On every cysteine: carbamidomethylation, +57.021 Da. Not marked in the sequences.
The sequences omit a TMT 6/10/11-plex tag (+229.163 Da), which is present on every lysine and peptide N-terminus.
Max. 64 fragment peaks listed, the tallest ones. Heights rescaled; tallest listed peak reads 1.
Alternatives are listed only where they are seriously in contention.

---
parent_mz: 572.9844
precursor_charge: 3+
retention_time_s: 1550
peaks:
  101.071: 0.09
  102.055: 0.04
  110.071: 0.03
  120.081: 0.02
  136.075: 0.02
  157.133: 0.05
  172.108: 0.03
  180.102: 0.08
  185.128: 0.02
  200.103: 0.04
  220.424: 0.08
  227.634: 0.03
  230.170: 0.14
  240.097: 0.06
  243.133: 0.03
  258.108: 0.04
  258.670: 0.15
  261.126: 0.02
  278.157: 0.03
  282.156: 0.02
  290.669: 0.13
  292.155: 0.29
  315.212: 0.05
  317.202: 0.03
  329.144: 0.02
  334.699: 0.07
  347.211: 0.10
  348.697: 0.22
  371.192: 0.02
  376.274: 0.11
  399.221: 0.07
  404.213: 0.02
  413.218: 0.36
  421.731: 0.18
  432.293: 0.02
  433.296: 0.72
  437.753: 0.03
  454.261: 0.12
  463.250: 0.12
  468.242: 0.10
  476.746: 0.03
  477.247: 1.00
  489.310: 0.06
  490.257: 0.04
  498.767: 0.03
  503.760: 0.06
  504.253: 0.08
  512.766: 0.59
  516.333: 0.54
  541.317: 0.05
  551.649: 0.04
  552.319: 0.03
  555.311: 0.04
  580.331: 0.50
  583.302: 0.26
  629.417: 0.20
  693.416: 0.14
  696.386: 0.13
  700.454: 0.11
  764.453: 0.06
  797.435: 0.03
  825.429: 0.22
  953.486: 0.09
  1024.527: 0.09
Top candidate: SHELEQAIM[Oxidation]GK (99%)
Molecular formula: C68[13C]8H127N17[15N]2O23S; Precursor mass error: +1.8 ppm; Share of listed intensity explained: 88%; Cleavages seen: 10 of 10; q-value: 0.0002; Species: Oceanidesulfovibrio marinus
Identified fragments:
- 376.274: y1
- 433.296: y2
- 580.331: y3
- 290.669: y3²⁺
- 693.416: y4
- 347.211: y4²⁺
- 764.453: y5
- 317.202: b1
- 454.261: b2
- 227.634: b2²⁺
- 583.302: b3
- 292.155: b3²⁺
- 696.386: b4
- 348.697: b4²⁺
- 825.429: b5
- 413.218: b5²⁺
- 953.486: b6
- 477.247: b6²⁺
- 1024.527: b7
- 512.766: b7²⁺
- 516.333: y3-CH4SO
- 258.670: y3-CH4SO²⁺
- 282.156: y3-NH3²⁺
- 629.417: y4-CH4SO
- 315.212: y4-CH4SO²⁺
- 700.454: y5-CH4SO
- 404.213: b5-H2O²⁺
- 468.242: b6-H2O²⁺
- 503.760: b7-H2O²⁺
- 504.253: b7-NH3²⁺
- 555.311: a3
- 797.435: a5
- 551.649: p-CH4SO³⁺
- 157.133: internal AI-CO
- 172.108: internal QA-CO
- 185.128: internal AI
- 200.103: internal QA
- 240.097: internal EQ-H2O
- 243.133: internal EL
- 258.108: internal EQ
- 261.126: internal IM[Oxidation]
- 329.144: internal EQA
- 371.192: internal LEQ
- 101.071: Imm-Q
- 102.055: Imm-E
- 110.071: Imm-H
- 230.170: tag ion

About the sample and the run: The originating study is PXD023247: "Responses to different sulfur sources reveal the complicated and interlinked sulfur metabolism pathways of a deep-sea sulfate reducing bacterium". Sample organism: Oceanidesulfovibrio marinus. Sample details: run type: fraction series; strain: CS1; material: cells. Peptides were produced with trypsin as the protease. MS2 spectra: HCD, acquired on Q Exactive Plus.